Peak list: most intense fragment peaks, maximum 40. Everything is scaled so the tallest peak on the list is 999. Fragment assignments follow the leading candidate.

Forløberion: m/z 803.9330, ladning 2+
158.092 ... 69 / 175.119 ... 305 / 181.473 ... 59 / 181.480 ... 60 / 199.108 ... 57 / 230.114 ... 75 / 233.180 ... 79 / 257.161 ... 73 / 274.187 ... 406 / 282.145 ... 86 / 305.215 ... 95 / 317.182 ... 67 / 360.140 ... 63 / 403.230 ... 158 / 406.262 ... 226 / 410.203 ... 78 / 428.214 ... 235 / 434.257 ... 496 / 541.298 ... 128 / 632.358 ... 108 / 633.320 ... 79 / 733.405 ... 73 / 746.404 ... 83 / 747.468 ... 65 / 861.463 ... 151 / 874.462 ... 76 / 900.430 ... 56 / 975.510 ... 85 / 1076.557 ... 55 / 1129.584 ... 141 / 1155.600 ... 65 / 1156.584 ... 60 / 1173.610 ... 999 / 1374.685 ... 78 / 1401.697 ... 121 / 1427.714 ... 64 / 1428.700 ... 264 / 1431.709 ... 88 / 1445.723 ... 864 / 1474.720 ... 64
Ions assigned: y1-NH3 at 158.092, y1 at 175.119, int(PT) at 199.108, int(TQ) at 230.114, y2-NH3 at 257.161, y2 at 274.187, whole tag at 305.215, int(TEE) at 360.140, y3 at 403.230, a1 at 406.262, int(PTTQ) at 428.214, b1 at 434.257, int(PTTQI) at 541.298, b3 at 632.358, y5 at 633.320, b4 at 733.405, y6 at 746.404, b5 at 861.463, y7 at 874.462, y8 at 975.510, y9 at 1076.557, y10-H2O at 1155.600, y10-NH3 at 1156.584, y10 at 1173.610
Shortlist:
- (tmtpro)-EPTTQITEEVR | 99%
PTMs: a TMTpro tag on the N-terminus; Chemical formula: C62[13C]7H116N16[15N]2O25; Calculated monoisotopic mass: 1605.8535 Da; Precursor error: -1.2 ppm; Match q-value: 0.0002; Precursor neutral mass: 1605.851 Da; Order taken from the database: T7-E8

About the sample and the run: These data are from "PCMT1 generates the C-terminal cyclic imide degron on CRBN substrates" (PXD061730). Organisms in this study: Homo sapiens and Mus musculus. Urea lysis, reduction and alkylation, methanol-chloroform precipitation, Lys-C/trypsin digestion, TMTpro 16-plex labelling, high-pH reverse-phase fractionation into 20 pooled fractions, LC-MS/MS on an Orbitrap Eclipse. Recorded for this sample: run type: fraction series; material: hippocampus; tmt channels: wild type and Crbn knockout mice (4 each); fraction: 4. Protease used: trypsin. Recorded with HCD fragmentation (instrument: Orbitrap Eclipse).